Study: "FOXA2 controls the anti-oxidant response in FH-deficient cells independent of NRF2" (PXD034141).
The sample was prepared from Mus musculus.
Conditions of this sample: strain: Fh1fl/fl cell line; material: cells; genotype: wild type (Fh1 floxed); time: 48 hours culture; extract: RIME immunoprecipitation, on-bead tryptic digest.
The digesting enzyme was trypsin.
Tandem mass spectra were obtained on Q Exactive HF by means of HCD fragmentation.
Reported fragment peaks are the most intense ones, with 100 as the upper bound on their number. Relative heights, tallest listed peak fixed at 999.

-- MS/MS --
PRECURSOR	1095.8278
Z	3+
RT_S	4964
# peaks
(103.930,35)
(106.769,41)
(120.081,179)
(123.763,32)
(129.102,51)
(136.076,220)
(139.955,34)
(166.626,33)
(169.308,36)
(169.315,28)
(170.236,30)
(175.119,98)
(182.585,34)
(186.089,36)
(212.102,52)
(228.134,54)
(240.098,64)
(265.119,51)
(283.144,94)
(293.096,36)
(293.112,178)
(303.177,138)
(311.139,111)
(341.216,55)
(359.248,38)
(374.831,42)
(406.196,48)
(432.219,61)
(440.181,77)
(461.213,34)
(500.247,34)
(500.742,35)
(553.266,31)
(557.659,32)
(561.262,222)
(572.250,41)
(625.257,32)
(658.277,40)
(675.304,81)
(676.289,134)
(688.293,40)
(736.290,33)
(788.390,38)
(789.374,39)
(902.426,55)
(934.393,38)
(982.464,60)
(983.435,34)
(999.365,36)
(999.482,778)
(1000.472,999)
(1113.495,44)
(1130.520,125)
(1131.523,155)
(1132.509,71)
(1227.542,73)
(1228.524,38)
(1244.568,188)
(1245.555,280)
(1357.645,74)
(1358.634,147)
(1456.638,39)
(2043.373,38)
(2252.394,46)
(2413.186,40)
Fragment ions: 120.081 -> immonium F, 136.076 -> immonium Y, 175.119 -> y1, 186.089 -> internal NA, 212.102 -> internal PN, 228.134 -> internal NL, 265.119 -> internal YE-CO, 283.144 -> internal FY-CO, 293.112 -> internal YE, 303.177 -> y2, 311.139 -> internal FY, 406.196 -> internal YEI, 432.219 -> y3, 440.181 -> internal FYE, 461.213 -> internal QNAF, 500.247 -> y8 2+, 553.266 -> internal FYEI, 561.262 -> y4, 658.277 -> y5-NH3, 675.304 -> y5, 688.293 -> b12 2+, 788.390 -> y6, 902.426 -> y7, 934.393 -> b8, 982.464 -> y8-NH3, 999.482 -> y8, 1113.495 -> y9-NH3, 1130.520 -> y9, 1131.523 -> y9 M+1, 1227.542 -> y10-H2O, 1228.524 -> y10-NH3, 1245.555 -> y10, 1358.634 -> y11
Best candidate: ADNNFN[Deamidated]KEQQNAFYEILN[Deamidated]MPNLNEEQR
P(correct): 0.25
Other contenders: ADNN[Deamidated]FNKEQQNAFYEILN[Deamidated]MPNLNEEQR (prob. 0.25); ADN[Deamidated]NFNKEQQNAFYEILN[Deamidated]MPNLNEEQR (prob. 0.20)
Precursor neutral mass: 3284.462 Da